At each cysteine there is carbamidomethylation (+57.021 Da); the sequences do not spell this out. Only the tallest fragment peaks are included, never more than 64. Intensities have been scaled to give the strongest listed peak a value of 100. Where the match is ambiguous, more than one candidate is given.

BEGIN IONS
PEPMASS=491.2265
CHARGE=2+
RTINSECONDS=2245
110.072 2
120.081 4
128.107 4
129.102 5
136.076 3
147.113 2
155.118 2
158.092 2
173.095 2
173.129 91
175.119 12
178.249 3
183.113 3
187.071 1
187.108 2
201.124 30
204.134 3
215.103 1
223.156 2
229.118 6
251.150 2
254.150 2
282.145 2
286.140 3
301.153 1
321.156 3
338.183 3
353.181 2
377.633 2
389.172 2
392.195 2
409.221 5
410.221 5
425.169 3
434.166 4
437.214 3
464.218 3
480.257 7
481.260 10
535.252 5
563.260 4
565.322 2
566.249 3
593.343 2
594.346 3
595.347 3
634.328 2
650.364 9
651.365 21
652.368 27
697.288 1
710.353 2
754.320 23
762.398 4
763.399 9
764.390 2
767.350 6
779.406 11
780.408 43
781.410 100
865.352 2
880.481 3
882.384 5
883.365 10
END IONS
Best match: VDGFEVCR
Chance of being right: 90%
Bonds covered: 4 of 7 | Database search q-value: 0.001
Peak labels: 120.081 = imm F; 158.092 = y1-NH3; 175.119 = y1; 187.108 = a2; 215.103 = b2; 563.260 = y4; 767.350 = y6; 865.352 = y7-NH3; 882.384 = y7
Probably mixed in: TVEGLAAYR [z=2] - 201.124 = b2; 338.183 = y2; 409.221 = y3; 480.257 = y4; 593.343 = y5; 650.364 = y6; 779.406 = y7

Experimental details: Organism: Moorella thermoacetica ATCC 39073. Sample details: strain: ATCC 39073. Proteolysis: trypsin. Recorded with HCD fragmentation (instrument: Orbitrap Fusion Lumos).